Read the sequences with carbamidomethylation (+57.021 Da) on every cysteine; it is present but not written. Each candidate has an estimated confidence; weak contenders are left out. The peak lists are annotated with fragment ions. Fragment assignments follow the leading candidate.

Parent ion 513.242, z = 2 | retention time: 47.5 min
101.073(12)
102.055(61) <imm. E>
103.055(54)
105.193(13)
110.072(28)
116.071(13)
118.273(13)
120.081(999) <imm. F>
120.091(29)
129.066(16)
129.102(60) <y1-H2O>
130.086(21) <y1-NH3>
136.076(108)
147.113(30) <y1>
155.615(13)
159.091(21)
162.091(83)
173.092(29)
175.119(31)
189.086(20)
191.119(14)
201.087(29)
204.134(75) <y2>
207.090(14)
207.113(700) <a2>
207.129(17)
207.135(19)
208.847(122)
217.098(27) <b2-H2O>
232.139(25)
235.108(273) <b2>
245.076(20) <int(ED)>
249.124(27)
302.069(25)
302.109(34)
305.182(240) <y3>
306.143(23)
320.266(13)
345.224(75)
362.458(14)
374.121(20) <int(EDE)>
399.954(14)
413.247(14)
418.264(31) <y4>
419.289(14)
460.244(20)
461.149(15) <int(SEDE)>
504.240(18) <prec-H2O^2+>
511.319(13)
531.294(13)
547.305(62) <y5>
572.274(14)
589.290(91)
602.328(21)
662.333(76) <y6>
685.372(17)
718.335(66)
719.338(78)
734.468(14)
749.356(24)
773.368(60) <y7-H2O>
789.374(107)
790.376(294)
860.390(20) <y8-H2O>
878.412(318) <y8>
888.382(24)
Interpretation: FSEDEITGK
Posterior probability: 99%
Mods: none; Molecular formula: C44H68N10O18; Calculated monoisotopic mass: 1024.4713 Da; Backbone bonds with an ion: 8 of 8; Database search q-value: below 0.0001; Neutral mass: 1024.469 Da
Apparently also in the isolation window: SFAEEDIGR, 2+, precursor 512.24. Ions: y1 175.119, y2 232.139, b3 306.143, y3 345.224, y5 589.290, y6 718.335, y7 789.374

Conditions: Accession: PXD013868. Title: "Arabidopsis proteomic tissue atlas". Sampled organism(s): Arabidopsis thaliana. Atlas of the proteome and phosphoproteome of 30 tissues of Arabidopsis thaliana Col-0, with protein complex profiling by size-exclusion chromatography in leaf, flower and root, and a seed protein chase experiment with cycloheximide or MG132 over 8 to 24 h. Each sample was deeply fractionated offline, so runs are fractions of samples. Experimental condition: strain: Columbia-0; genotype: wild type. Cleavage enzyme: trypsin. Spectra were recorded on Q Exactive HF using HCD fragmentation.